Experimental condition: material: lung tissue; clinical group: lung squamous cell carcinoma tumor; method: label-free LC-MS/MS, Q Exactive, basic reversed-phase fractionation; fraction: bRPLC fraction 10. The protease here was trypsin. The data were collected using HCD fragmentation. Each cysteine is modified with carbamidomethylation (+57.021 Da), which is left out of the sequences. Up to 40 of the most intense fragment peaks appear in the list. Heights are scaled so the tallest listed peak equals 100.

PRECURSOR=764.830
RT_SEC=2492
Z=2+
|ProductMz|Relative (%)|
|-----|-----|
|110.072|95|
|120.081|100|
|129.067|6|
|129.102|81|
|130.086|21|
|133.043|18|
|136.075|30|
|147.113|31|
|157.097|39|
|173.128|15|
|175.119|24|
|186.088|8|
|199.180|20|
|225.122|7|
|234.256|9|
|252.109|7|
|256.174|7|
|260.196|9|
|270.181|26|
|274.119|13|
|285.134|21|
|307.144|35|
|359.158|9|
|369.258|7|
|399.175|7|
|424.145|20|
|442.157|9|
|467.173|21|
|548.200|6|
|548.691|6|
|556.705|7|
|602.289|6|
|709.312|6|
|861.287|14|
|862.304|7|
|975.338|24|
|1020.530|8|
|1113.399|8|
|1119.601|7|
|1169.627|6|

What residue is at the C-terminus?
Lysine [K].

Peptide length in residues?
Its length is 11 residues.

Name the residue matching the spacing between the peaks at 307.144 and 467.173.
Measured gap 160.029 versus residue mass 160.031: a match to cysteine (C) with carbamidomethylation.

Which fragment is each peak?
immonium F	120.081
immonium H	110.072
a1	129.102
b1	157.097
y2	307.144
y1	147.113
b2	270.181
y7	975.338
y3	467.173
y1-NH3	130.086
FH internal	285.134
immonium C(cam)	133.043
y8++	556.705
FHN internal	399.175
HN internal	252.109
y8-NH3++	548.200

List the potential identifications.
(carb)-LIFHNSCFCCK
ID confidence: firm, 99%

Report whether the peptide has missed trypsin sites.
It has none.